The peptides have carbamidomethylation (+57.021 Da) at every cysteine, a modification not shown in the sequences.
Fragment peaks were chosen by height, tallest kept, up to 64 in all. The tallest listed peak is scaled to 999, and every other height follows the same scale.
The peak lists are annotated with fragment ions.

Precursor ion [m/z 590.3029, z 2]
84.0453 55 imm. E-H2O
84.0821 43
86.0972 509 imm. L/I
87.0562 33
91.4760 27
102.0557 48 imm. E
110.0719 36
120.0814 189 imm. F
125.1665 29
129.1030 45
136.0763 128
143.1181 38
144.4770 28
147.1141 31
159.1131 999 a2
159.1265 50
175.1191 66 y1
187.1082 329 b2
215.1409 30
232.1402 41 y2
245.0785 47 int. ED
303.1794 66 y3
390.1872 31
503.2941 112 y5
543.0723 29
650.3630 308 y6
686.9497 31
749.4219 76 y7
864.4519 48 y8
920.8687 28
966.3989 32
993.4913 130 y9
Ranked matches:
1. SVEDVFSIAGR 99%
PTMs: none
Molecular formula: C51H82N14O18
Calculated mass: 1178.5932 Da
Error: -1.6 ppm
Share of listed intensity explained: 82%
Protein match: Elongation factor Tu (SMACR_02588, A0A8S8ZRP3)
Residues: 304-314
Species: Sordaria macrospora
Order taken from the database: S1-V2, S7-I8

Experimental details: Taxonomy: Sordaria macrospora. Mycelium grown 3 days in BMM, biotin pulse; lysis, Strep-Tactin affinity capture of biotinylated proteins, SDS-PAGE, in-gel trypsin digestion, C18 StageTips; nanoLC C18 on Q Exactive HF, data-dependent top10 HCD; MaxQuant LFQ. Sample conditions: material: mycelium, biotin affinity-enriched proteins; medium: Biomalt maize medium. The proteins underwent trypsin digestion. Mass spectrometer: Q Exactive HF. Fragment m/z values are singly charged equivalents where a charge could be assigned, and as recorded otherwise.